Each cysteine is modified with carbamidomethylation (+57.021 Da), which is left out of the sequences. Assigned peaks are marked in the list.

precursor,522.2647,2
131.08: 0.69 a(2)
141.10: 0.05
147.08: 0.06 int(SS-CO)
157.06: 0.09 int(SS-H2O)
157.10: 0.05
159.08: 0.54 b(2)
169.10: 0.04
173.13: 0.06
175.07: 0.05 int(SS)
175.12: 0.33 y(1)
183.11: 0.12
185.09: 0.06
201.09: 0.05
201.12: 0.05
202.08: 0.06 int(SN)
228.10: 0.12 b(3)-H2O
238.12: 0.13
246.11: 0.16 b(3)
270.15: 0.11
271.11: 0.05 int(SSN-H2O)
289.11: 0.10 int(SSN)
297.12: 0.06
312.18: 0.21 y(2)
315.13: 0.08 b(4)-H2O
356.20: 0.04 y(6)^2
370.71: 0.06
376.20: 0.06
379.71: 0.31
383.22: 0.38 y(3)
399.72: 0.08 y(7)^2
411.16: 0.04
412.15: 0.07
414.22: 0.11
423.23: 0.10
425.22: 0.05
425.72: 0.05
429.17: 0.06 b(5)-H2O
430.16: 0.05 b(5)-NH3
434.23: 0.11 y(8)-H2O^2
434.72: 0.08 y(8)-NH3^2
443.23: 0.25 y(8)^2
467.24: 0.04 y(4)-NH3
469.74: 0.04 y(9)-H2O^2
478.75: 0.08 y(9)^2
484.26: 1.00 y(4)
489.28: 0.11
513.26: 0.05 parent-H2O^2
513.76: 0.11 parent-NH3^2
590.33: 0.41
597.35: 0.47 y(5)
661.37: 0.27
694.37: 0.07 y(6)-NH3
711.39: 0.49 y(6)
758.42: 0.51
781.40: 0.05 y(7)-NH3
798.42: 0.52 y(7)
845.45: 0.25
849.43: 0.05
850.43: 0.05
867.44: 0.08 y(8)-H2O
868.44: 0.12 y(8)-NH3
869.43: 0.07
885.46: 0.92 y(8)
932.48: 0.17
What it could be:
1. SASSNLTAHR: 99%
Chemical formula: C41H70N16O16
Calculated monoisotopic mass: 1042.5156 Da
Error: -0.7 ppm
Backbone bonds with an ion: 9 of 9
Observed mass: 1042.515 Da
Residues whose order the peaks leave open: none

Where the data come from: The analysed material came from Homo sapiens. Fragmentation was done with HCD.